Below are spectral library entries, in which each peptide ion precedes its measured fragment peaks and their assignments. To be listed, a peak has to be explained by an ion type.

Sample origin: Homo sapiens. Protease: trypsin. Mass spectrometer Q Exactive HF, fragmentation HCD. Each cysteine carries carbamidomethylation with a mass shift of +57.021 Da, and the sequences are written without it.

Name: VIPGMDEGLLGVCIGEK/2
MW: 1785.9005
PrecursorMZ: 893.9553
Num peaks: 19
129.1024 22 y1-H2O
147.1129 25 y1
185.1645 52 a2
213.1594 17 b2
333.1765 45 y3
401.1475 59 int PGMD
446.2599 13 y4
530.1910 23 int PGMDE
606.2894 40 y5
762.3784 88 y7
787.8810 100 y15^2+
835.4150 16 y16-H2O^2+
875.4606 49 y8
988.5463 21 y9
1045.5643 37 y10
1174.6169 26 y11
1289.6392 34 y12
1420.6910 14 y13
1574.7349 18 y15
Probability correct: 99%

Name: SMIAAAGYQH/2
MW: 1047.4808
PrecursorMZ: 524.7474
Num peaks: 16
136.0754 54 immonium Y
156.0765 65 y1
191.0842 100 a2
219.0790 87 b2
266.1243 14 y2-H2O
267.1075 39 y2-NH3
271.1385 8 int AAAG
284.1347 16 y2
292.1286 10 int AGY
332.1625 23 b3
447.1959 12 y3
504.2190 20 y4
575.2575 33 y5
646.2939 34 y6
717.3289 48 y7
830.4158 17 y8
Probability correct: 99%